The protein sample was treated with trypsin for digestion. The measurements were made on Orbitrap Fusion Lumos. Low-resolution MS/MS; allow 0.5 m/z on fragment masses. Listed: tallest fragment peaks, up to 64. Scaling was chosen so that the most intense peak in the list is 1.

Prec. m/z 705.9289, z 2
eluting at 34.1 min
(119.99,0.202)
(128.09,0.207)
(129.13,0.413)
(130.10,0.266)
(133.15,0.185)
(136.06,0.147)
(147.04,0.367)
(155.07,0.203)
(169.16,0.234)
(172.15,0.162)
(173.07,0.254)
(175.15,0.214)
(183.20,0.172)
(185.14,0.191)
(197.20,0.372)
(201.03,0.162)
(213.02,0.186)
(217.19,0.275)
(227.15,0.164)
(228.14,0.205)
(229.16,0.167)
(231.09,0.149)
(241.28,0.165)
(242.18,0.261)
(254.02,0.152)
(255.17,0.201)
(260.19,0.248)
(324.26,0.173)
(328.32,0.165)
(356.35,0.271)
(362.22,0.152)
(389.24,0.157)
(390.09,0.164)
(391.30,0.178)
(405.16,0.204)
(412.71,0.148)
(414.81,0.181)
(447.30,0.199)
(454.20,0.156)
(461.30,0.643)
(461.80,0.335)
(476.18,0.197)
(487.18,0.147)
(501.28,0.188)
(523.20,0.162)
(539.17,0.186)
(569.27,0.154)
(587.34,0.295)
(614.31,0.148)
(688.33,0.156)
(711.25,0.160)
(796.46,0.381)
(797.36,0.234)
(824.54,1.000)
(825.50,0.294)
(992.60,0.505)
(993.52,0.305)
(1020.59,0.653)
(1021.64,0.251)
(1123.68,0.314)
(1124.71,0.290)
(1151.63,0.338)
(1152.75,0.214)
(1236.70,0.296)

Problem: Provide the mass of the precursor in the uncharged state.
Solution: 1409.843 Da. Working: subtract the proton mass 1.00728 from the m/z, then multiply by 2.

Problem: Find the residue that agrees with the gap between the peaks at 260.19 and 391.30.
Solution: The observed gap, 131.11, agrees with the residue mass of methionine (M), 131.04.

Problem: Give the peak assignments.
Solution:
- 147.04: y1 +K
- 260.19: y2 +L
- 391.30: y3 +M
- 587.34: y5 +PV
- 501.28: b5
- 614.31: b6 +I
- 711.25: b7 +P
- 356.35: b7++
- 824.54: b8 +L
- 461.30: b9++ +P
- 1020.59: b10 +V
- 1151.63: b11 +M
- 129.13: y1-H2O
- 242.18: y2-H2O
- 569.27: y5-H2O
- 1236.70: a12
- 825.50: b8 isotope
- 1021.64: b10 isotope
- 1152.75: b11 isotope

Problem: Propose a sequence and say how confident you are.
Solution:
1. GSSIRIPLPVMLK	99%

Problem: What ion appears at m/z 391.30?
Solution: Ion: y3. m/z: 391.30. Corresponds to the last 3 residues (MLK), charge 1+.

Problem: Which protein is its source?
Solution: Glutamine synthetase, chloroplastic (GLN2, Q42689), residues 338 to 350; it is shared, with other genes numbering 2.